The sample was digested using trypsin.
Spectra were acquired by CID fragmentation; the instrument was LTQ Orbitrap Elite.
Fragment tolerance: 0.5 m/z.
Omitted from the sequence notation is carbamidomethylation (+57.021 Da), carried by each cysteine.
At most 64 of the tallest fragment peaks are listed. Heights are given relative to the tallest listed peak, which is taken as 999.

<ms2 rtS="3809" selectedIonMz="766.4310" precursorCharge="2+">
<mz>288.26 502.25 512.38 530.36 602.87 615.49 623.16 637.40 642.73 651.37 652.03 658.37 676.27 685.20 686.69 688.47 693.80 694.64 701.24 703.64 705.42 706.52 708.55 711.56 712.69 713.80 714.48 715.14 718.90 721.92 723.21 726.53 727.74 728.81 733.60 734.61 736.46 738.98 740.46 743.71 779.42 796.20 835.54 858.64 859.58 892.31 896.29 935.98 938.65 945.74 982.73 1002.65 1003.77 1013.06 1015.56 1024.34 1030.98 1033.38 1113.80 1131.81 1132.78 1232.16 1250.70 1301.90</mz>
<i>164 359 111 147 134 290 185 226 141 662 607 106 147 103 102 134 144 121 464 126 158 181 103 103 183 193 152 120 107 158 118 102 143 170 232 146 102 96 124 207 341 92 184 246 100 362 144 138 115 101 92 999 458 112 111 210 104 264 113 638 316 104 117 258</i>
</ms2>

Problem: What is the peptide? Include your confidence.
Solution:
  MVGLEGSDKLTILR: confident

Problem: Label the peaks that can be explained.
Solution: b3 or y2 = 288.26, y4 or y9++ = 502.25, b5-H2O = 512.38, b5 = 530.36, y5 = 615.49, y11++ or b12++ = 623.16, y12++ = 651.37, y13++ = 701.24, y6-NH3 = 726.53, y6 = 743.71, y7 = 858.64, y7 isotope = 859.58, y8 = 945.74, y9 = 1002.65, y9 isotope = 1003.77, b11-H2O or y10-H2O = 1113.80, y10 = 1131.81, y10 isotope = 1132.78, y12 = 1301.90

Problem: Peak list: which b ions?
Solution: b5.

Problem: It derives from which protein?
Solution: Ficolin-2 (FCN2, Q15485), residues 37 to 50.

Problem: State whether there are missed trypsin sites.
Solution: The number of missed sites is 1: after K9.